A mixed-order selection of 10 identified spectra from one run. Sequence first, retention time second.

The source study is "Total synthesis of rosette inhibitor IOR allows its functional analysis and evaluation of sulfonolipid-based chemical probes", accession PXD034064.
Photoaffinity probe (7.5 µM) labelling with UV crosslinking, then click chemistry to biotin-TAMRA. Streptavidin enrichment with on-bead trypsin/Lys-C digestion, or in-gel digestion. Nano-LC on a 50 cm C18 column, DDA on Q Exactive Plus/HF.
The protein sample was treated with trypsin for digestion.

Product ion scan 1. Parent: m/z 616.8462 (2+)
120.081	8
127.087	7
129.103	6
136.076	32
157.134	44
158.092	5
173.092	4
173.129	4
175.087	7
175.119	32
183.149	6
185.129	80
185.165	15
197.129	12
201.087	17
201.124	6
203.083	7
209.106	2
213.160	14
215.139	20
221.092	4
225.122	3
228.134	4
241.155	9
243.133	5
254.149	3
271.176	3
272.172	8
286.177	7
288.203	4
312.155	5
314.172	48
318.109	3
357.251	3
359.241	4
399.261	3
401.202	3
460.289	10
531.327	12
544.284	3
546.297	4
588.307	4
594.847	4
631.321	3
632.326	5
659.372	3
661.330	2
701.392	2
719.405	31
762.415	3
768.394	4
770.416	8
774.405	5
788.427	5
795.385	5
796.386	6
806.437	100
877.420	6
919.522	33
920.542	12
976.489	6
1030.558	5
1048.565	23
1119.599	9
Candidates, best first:
#1 LAEISTSATALR, confident, 99%
Peaks accounted for: 157.134 -> a2, 158.092 -> y1-NH3, 173.092 -> internal-AT, 173.129 -> internal-IS-CO, 175.119 -> y1, 185.129 -> b2, 201.087 -> internal-AE, 201.124 -> internal-IS, 215.139 -> internal-EI-CO, 225.122 -> internal-EI-H2O, 243.133 -> internal-EI, 271.176 -> y2-NH3, 286.177 -> a3, 288.203 -> y2, 314.172 -> b3, 359.241 -> y3, 401.202 -> internal-AEIS, 460.289 -> y4, 531.327 -> y5, 701.392 -> y7-H2O, 719.405 -> y7, 788.427 -> y8-H2O, 806.437 -> y8, 919.522 -> y9, 1030.558 -> y10-H2O, 1048.565 -> y10, 1119.599 -> y11
Elution time: 49.9 minutes

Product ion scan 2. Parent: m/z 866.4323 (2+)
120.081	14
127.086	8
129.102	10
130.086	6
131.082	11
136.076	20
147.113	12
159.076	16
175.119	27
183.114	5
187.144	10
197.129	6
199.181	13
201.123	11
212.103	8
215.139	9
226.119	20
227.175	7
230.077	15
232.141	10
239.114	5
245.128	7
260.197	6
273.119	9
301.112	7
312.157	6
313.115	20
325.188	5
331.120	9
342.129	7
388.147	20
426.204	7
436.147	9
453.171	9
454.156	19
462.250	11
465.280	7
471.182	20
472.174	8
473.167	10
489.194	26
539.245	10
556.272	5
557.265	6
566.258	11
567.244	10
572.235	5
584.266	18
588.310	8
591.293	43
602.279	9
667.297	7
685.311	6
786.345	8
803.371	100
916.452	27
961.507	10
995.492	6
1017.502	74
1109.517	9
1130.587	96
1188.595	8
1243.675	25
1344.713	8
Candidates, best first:
#1 SANDTIITIPDEMVGR, confident, 99%
Peaks accounted for: 131.082 -> a2, 159.076 -> b2, 175.119 -> y1, 187.144 -> internal-TI-CO, 197.129 -> internal-TI-H2O, 199.181 -> internal-II-CO, 215.139 -> internal-TI, 227.175 -> internal-II, 230.077 -> internal-ND, 232.141 -> y2, 273.119 -> b3, 301.112 -> internal-AND, 342.129 -> internal-PDE, 388.147 -> b4, 462.250 -> y4, 471.182 -> b5-H2O, 473.167 -> internal-PDEM, 489.194 -> b5, 572.235 -> internal-PDEMV, 584.266 -> b6-H2O, 591.293 -> y5, 602.279 -> b6, 786.345 -> y7-NH3, 803.371 -> y7, 916.452 -> y8, 1017.502 -> y9, 1130.587 -> y10, 1243.675 -> y11, 1344.713 -> y12
Elution time: 72.1 minutes

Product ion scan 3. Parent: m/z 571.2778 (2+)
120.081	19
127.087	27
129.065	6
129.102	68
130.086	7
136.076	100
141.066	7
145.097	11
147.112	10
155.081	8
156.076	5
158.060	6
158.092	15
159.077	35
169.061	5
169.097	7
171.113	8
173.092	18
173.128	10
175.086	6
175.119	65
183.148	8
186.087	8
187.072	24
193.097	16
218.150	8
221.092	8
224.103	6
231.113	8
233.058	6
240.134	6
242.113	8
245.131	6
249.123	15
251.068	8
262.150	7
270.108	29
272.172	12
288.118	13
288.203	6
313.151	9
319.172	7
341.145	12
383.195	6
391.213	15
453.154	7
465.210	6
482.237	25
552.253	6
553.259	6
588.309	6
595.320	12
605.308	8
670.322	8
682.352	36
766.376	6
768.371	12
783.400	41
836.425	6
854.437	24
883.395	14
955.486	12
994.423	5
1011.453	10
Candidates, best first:
#1 DATATSIYGSR, confident, 99%
Peaks accounted for: 136.076 -> imm(Y), 145.097 -> internal-AT-CO, 155.081 -> internal-AT-H2O, 158.092 -> y1-NH3, 159.077 -> a2, 169.061 -> b2-H2O, 173.092 -> internal-AT, 175.119 -> y1, 187.072 -> b2, 193.097 -> internal-YG-CO, 221.092 -> internal-YG, 262.150 -> y2, 270.108 -> b3-H2O, 288.118 -> b3, 319.172 -> y3, 341.145 -> b4-H2O, 383.195 -> y7-H2O(2+), 465.210 -> y4-NH3, 482.237 -> y4, 595.320 -> y5, 682.352 -> y6, 766.376 -> y7-NH3, 783.400 -> y7, 836.425 -> y8-H2O, 854.437 -> y8, 955.486 -> y9
Elution time: 37.6 minutes

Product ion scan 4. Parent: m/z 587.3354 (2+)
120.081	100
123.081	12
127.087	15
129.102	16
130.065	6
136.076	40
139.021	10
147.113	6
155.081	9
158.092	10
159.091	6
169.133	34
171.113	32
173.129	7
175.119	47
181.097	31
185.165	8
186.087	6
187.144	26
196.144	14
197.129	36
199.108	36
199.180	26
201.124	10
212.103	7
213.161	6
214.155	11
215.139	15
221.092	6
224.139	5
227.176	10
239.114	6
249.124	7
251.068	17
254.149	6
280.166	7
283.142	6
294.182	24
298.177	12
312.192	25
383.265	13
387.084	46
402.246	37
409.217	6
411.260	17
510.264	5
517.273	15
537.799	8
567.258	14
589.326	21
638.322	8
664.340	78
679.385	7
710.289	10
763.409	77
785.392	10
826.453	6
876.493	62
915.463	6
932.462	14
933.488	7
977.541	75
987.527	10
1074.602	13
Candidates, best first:
#1 VPTLVFDNLR, confident, 99%
Peaks accounted for: 120.081 -> imm(F), 158.092 -> y1-NH3, 169.133 -> a2, 171.113 -> internal-PT-CO, 175.119 -> y1, 181.097 -> internal-PT-H2O, 185.165 -> internal-LV-CO, 187.144 -> internal-TL-CO, 197.129 -> b2, 199.108 -> internal-PT, 213.161 -> internal-LV, 215.139 -> internal-TL, 280.166 -> b3-H2O, 294.182 -> internal-PTL-H2O, 298.177 -> b3, 312.192 -> internal-PTL, 383.265 -> a4, 402.246 -> y3, 411.260 -> b4, 517.273 -> y4, 537.799 -> y9(2+), 664.340 -> y5, 763.409 -> y6, 876.493 -> y7, 977.541 -> y8, 1074.602 -> y9
Elution time: 68.0 minutes

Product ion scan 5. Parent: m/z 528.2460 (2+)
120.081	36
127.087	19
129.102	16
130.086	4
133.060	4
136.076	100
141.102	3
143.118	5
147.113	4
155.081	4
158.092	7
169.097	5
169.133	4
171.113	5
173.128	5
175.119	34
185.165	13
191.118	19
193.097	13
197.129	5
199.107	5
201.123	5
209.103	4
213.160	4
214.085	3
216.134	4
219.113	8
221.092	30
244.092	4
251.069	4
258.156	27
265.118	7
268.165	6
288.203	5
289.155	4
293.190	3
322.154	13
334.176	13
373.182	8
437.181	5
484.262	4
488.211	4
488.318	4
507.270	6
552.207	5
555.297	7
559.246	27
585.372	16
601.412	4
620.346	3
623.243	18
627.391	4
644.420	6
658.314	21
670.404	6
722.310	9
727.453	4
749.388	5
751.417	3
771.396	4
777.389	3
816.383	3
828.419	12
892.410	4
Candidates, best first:
#1 YGLVADDM[Oxidation]R, confident, 99%
Peaks accounted for: 136.076 -> imm(Y), 158.092 -> y1-NH3, 175.119 -> y1, 193.097 -> a2, 221.092 -> b2, 258.156 -> y2-CH4SO, 322.154 -> y2, 334.176 -> b3, 373.182 -> y3-CH4SO, 437.181 -> y3, 488.211 -> y4-CH4SO, 552.207 -> y4, 559.246 -> y5-CH4SO, 623.243 -> y5, 658.314 -> y6-CH4SO, 722.310 -> y6, 771.396 -> y7-CH4SO, 828.419 -> y8-CH4SO, 892.410 -> y8
Elution time: 38.2 minutes

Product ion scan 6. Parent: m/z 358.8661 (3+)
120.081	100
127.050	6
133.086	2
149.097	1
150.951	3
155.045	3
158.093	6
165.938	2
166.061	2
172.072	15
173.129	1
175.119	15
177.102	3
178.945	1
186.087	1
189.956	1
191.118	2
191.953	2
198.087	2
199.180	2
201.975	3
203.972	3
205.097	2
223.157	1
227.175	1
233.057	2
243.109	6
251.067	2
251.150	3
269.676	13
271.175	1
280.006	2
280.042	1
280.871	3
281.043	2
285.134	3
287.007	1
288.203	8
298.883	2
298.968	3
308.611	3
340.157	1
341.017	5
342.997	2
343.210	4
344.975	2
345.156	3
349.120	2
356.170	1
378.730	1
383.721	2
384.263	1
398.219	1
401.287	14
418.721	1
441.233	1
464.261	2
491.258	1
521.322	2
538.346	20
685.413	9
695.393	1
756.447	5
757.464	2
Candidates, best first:
#1 FGNAFHLLR, confident, 99%
Peaks accounted for: 120.081 -> imm(F), 158.093 -> y1-NH3, 172.072 -> internal-GN, 175.119 -> y1, 177.102 -> a2, 186.087 -> internal-NA, 199.180 -> internal-LL-CO, 205.097 -> b2, 223.157 -> internal-HL-CO, 227.175 -> internal-LL, 243.109 -> internal-GNA, 251.150 -> internal-HL, 269.676 -> y4(2+), 271.175 -> y2-NH3, 285.134 -> internal-FH, 288.203 -> y2, 343.210 -> y5(2+), 356.170 -> internal-AFH, 378.730 -> y6(2+), 384.263 -> y3-NH3, 398.219 -> internal-FHL, 401.287 -> y3, 464.261 -> y8(2+), 521.322 -> y4-NH3, 538.346 -> y4, 685.413 -> y5, 756.447 -> y6
Elution time: 54.2 minutes

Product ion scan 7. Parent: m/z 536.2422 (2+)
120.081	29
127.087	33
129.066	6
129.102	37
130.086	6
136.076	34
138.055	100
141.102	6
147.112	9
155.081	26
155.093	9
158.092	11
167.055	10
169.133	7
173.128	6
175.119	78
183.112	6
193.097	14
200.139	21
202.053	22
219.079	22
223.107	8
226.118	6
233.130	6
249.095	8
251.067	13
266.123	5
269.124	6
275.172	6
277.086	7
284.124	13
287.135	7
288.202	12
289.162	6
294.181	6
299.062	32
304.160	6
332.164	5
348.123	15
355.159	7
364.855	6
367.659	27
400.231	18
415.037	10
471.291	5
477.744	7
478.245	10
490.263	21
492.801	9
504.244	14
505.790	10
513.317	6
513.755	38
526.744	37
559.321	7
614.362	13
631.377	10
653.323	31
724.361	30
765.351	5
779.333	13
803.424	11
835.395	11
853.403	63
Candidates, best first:
#1 AM[Oxidation]EAYSVER, confident, 99%
Peaks accounted for: 136.076 -> imm(Y), 155.081 -> b2-CH4SO, 158.092 -> y1-NH3, 175.119 -> y1, 219.079 -> b2, 284.124 -> b3-CH4SO, 287.135 -> y2-NH3, 304.160 -> y2, 348.123 -> b3, 355.159 -> b4-CH4SO, 490.263 -> y4, 504.244 -> precursor-CH4SO(2+), 653.323 -> y5, 724.361 -> y6, 835.395 -> y7-H2O, 853.403 -> y7
Elution time: 25.1 minutes

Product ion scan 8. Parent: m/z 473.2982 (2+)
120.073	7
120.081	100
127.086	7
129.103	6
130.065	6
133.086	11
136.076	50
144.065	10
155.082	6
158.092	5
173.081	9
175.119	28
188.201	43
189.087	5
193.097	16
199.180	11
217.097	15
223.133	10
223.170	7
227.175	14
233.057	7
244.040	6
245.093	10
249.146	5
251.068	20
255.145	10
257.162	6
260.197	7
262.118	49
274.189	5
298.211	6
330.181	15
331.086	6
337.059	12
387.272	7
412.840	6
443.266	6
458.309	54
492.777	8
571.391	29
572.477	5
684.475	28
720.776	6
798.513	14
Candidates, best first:
#1 FNLLALVR, confident, 99%
Peaks accounted for: 120.081 -> imm(F), 158.092 -> y1-NH3, 175.119 -> y1, 199.180 -> internal-LL-CO, 227.175 -> internal-LL, 245.093 -> b2-NH3, 257.162 -> y2-NH3, 262.118 -> b2, 274.189 -> y2, 298.211 -> internal-LLA, 387.272 -> y3, 458.309 -> y4, 571.391 -> y5, 684.475 -> y6, 798.513 -> y7
Elution time: 79.6 minutes

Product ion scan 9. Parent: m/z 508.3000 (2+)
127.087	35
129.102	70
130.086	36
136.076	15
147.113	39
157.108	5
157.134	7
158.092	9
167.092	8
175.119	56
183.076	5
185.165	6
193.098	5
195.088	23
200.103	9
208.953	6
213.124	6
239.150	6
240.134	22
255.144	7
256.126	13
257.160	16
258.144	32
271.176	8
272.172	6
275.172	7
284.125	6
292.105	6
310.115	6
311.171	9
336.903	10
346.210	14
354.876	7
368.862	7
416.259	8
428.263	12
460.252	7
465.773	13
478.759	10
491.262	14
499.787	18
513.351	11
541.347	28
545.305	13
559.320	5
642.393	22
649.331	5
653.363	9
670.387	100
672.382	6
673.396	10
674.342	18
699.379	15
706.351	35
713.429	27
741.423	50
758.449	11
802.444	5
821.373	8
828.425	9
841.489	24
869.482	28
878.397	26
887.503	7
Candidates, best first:
#1 RLTGLEAQK, confident, 99%
Peaks accounted for: 129.102 -> y1-H2O, 130.086 -> y1-NH3, 147.113 -> y1, 257.160 -> y2-H2O, 258.144 -> y2-NH3, 271.176 -> b5(2+), 275.172 -> y2, 346.210 -> y3, 428.263 -> b4, 499.787 -> precursor-NH3(2+), 513.351 -> a5, 541.347 -> b5, 642.393 -> a6, 653.363 -> b6-NH3, 670.387 -> b6, 713.429 -> a7, 741.423 -> b7, 841.489 -> a8, 869.482 -> b8
Elution time: 21.4 minutes

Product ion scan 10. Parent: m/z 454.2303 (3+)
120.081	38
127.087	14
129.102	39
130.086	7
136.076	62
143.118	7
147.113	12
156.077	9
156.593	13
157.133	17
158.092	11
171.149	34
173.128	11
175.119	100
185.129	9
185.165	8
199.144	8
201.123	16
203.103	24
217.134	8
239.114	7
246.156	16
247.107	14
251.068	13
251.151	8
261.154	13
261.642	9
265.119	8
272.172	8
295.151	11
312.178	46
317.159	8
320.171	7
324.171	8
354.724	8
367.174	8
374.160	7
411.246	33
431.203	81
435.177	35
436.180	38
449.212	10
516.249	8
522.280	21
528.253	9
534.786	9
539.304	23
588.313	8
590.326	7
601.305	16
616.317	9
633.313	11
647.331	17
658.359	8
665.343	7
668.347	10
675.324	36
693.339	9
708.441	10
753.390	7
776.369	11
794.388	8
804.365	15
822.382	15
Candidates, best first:
#1 EYRPFEQVHR, confident, 99%
Peaks accounted for: 120.081 -> imm(F), 136.076 -> imm(Y), 156.593 -> y2(2+), 158.092 -> y1-NH3, 175.119 -> y1, 261.642 -> y4-NH3(2+), 265.119 -> a2, 295.151 -> y2-NH3, 312.178 -> y2, 320.171 -> internal-YR, 411.246 -> y3, 431.203 -> b3-H2O, 449.212 -> b3, 516.249 -> b8-H2O(2+), 522.280 -> y4-NH3, 528.253 -> b4-H2O, 534.786 -> y8(2+), 539.304 -> y4, 616.317 -> y9(2+), 665.343 -> a5, 668.347 -> y5, 675.324 -> b5-H2O, 693.339 -> b5, 794.388 -> a6, 804.365 -> b6-H2O, 822.382 -> b6
Elution time: 29.0 minutes